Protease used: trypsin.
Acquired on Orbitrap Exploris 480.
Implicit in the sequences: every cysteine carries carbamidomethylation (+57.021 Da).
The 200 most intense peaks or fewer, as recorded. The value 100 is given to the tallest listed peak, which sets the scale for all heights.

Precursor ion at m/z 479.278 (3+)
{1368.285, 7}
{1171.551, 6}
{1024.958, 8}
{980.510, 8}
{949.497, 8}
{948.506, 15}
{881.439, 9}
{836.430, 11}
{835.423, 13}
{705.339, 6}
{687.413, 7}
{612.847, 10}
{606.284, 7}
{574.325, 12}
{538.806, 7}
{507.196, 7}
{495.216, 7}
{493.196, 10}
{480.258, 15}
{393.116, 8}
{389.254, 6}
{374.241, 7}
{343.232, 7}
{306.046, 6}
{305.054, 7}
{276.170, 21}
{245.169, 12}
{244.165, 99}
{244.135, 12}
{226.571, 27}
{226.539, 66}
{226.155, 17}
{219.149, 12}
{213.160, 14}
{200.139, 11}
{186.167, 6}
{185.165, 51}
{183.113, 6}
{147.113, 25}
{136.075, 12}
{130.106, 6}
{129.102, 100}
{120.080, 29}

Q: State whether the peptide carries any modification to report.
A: Modifications to report: none.

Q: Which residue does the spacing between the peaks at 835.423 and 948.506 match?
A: The gap amounts to 113.083; the matching residue is leucine or isoleucine (L/I) at residue mass 113.084.

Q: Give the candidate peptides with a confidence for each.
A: IVFKLYDDVVPK
Certainty: firm, 99%

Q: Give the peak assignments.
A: imm F 120.080; y1-H2O 129.102; y1-H2O isotope 130.106; imm Y 136.075; y1 147.113; a2 185.165; a2 isotope 186.167; b2 213.160; y2-H2O 226.155; y2 244.165; y2 isotope 245.169; y3 343.232; int FKL 389.254; int YDDV 493.196; y9++ 538.806; y7 835.423; y7 isotope 836.430; y8 948.506